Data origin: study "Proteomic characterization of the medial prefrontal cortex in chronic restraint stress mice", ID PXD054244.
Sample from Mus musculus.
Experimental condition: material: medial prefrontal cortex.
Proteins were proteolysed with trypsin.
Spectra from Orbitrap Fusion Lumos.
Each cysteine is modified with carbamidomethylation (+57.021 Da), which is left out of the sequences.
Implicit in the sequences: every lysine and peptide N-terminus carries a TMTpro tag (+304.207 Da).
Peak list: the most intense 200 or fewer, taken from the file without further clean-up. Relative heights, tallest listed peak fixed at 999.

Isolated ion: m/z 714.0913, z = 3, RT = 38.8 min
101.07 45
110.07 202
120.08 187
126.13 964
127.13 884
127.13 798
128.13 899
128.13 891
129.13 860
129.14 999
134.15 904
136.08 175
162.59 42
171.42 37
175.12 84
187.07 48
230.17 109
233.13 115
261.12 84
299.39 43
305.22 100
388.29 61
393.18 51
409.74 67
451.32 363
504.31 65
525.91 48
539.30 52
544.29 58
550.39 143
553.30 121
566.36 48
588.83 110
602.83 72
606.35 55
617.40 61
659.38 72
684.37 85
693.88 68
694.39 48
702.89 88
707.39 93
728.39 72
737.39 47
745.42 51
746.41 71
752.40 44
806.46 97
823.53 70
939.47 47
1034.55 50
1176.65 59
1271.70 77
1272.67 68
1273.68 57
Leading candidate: IREDEGTVLSSVVK (99%)
Chemical formula: C81[13C]14H164N20[15N]4O30
Calculated mass: 2139.2396 Da
Error: +5.8 ppm
Source protein: CXXC-type zinc finger protein 1 (Cxxc1, Q9CWW7)
Protein positions: 258-271
Organism: Mus musculus
Neutral mass: 2139.252 Da
Order not fixed by the main ion series: I1-D4, E5-T7
Interpreted peaks:
reporter ion: 129.14
reporter ion: 126.13
reporter ion: 134.15
reporter ion: 128.13
reporter ion: 128.13
reporter ion: 127.13
reporter ion: 129.13
reporter ion: 127.13
y1: 451.32
y2: 550.39
b7(2+): 553.30
tag ion: 305.22
b10(2+): 702.89
b9(2+): 659.38
b8(2+): 602.83
b11(2+): 746.41
y5: 823.53
b4(2+): 409.74
b7-H2O(2+): 544.29